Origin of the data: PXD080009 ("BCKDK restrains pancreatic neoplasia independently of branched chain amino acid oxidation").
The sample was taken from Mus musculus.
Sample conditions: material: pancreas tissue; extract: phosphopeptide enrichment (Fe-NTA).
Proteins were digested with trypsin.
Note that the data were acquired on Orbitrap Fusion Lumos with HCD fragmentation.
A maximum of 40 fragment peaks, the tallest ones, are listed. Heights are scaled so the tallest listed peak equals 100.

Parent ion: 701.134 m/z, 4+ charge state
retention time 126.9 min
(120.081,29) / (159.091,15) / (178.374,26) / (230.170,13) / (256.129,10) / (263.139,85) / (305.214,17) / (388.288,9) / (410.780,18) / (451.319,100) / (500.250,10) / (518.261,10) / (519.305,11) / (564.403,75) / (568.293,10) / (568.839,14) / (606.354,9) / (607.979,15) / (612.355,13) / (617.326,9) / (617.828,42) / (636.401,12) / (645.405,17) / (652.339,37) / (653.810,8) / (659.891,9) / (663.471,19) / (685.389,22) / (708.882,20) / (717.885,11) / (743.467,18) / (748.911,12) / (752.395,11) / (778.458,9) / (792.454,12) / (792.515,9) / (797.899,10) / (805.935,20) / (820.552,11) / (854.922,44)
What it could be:
1. (+304.21)-K(+304.21)C(+57.02)S(+79.97)AVSLC(+57.02)NISTEVLK(+304.21) | 99%
Modified residues: a TMTpro tag on the N-terminus, a TMTpro tag on K1, carbamidomethylation on C2, phosphorylation on S3, carbamidomethylation on C8 and a TMTpro tag on K16 | Monoisotopic mass: 2800.5050 Da | Backbone bonds with an ion: 9 of 15 | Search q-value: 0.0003 | Observed mass: 2800.507 Da
Ion assignments: 305.21 = cleaved tag, 451.32 = y(1), 519.31 = b(4)-H3PO4 2+, 564.40 = y(2), 568.29 = b(4) 2+, 568.84 = b(5)-H3PO4 2+, 612.36 = b(6)-H3PO4 2+, 617.83 = b(5) 2+, 652.34 = b(6)-H2O 2+, 663.47 = y(3), 708.88 = b(7)-H2O 2+, 717.89 = b(7) 2+, 748.91 = b(8)-H3PO4 2+, 792.52 = y(4), 797.90 = b(8) 2+, 805.94 = b(9)-H3PO4 2+, 854.92 = b(9) 2+